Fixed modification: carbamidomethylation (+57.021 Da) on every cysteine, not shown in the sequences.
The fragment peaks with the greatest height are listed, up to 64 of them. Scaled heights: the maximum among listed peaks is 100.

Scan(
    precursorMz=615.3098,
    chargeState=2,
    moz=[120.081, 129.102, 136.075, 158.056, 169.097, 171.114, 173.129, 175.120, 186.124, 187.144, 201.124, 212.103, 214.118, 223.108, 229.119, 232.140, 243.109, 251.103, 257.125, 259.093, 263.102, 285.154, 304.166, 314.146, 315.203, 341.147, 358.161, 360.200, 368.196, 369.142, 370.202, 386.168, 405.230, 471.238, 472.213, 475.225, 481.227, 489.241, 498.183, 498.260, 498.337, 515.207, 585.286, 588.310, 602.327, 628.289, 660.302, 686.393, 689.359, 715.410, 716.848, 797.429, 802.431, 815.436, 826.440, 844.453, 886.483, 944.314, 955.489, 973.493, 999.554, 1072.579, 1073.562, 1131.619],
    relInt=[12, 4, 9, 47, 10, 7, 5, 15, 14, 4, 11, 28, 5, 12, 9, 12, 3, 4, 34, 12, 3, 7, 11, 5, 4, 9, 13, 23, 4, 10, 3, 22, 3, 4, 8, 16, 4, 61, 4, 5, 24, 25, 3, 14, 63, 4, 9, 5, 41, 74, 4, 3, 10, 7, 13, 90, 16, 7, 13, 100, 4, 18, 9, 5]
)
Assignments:
b1	158.06
y1	175.12
int. VE-CO	201.12
int. VE	229.12
y2	232.14
b2	257.13
int. EE	259.09
int. VEE	358.16
y3	360.20
b3-NH3	369.14
b3	386.17
y4-H2O	471.24
y4-NH3	472.21
y4	489.24
b4-NH3	498.18
b4	515.21
y5	602.33
b5	628.29
y6	715.41
y7-H2O	826.44
y7	844.45
y8-H2O	955.49
y8	973.49
Peptide: (+43.01)-NVEELIEQGR
Confidence: fairly confident
Elemental formula: C50H84N16O20; Share of listed intensity explained: 64%; Bonds covered: 9 of 9; Source protein: Large ribosomal subunit protein P2 (LOC113502816, A0A7E5WJL7); Observed mass: 1228.605 Da; Residues whose order the peaks leave open: none

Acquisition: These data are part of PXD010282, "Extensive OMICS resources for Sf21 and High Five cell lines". Organisms in this study: Spodoptera frugiperda and Trichoplusia ni. Sample conditions: strain: High Five; material: cells; extract: tryptic peptides, high pH reversed-phase prefractionated; method: MaxQuant Andromeda peak list, HCD FTMS. Proteolysis was carried out with trypsin. Processing: isotope clusters collapsed and converted to charge 1; other peaks left as measured.